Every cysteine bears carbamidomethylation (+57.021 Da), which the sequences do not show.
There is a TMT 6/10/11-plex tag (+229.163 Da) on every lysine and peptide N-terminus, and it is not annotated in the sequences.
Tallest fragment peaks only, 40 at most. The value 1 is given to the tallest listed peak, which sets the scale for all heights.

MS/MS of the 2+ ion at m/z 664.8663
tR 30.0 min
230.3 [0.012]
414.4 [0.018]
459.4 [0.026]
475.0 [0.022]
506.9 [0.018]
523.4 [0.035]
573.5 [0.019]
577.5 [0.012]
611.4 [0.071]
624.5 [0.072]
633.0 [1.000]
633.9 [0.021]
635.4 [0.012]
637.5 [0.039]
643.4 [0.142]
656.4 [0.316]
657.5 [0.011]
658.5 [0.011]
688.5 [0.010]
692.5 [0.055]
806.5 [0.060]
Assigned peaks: 414.4: b2 | 523.4: y2 | 577.5: b3 | 637.5: y3 | 656.4: p-18^2 | 692.5: b4 | 806.5: b5
Plausible peptides:
1. AIYN(deam)NM(ox)K: leaning, 65%

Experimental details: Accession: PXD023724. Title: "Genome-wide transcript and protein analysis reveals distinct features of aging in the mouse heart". The sample analysed here came from Mus musculus. The protein sample was treated with trypsin for digestion. MS2 spectra: CID, acquired on Orbitrap Fusion. Fragment tolerance: 0.5 m/z.